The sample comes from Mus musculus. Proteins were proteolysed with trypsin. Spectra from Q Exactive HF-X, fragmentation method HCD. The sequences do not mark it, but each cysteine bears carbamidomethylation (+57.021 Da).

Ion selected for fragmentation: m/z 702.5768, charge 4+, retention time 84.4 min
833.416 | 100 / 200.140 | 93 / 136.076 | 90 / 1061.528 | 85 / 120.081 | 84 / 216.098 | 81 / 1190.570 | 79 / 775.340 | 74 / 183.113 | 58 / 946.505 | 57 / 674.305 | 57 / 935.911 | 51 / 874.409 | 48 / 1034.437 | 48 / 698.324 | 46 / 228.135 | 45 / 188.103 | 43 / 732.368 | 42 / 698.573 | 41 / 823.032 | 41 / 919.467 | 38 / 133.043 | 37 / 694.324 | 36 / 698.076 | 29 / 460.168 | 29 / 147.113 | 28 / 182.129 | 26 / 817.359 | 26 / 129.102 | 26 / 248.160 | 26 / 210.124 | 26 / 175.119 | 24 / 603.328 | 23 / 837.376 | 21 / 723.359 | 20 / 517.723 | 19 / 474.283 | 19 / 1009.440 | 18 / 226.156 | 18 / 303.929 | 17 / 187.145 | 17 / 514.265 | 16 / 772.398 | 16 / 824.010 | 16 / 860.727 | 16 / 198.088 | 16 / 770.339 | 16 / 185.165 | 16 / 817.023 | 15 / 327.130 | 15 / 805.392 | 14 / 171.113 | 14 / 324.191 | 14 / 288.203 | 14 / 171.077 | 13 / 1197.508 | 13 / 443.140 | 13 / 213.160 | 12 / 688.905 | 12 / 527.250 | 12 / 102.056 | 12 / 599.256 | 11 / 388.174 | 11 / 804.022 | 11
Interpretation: QVIGTGSFFPKGEDFYCVTCHETK
Certainty: 99%
Modifications: only the fixed ones
Elemental formula: C125H183N31O39S2
Explained intensity: 61%
Taxon: Mus musculus
Observed mass: 2806.278 Da
Residues the ladder does not order: Q1-V2, G6-F8, P10-D14, T19-C20, H21-E22
Annotated peaks:
y1 147.113
y2 248.160
y4 514.265
y6 775.340
y6++ 388.174
y7 874.409
y8 1034.437
y8++ 517.723
y9 1197.508
y9++ 599.256
y15++ 935.911
y16++ 1009.440
y19+++ 770.339
y20+++ 804.022
y21+++ 823.032
y22+++ 860.727
b2 228.135
b14++ 732.368
y1-H2O 129.102
b2-H2O 210.124
b3-NH3 324.191
b8-H2O 772.398
b9-H2O 919.467
b14-H2O++ 723.359
a2 200.140
precursor-H2O++++ 698.076
precursor-NH3++++ 698.324
int. IG 171.113
int. VI-CO 185.165
int. GTG-H2O 198.088
int. VI 213.160
int. GTG 216.098
int. PK 226.156
int. PKGED 527.250
E immonium 102.056
F immonium 120.081
C(cam) immonium 133.043
Y immonium 136.076
precursor-NH3++++ isotope 698.573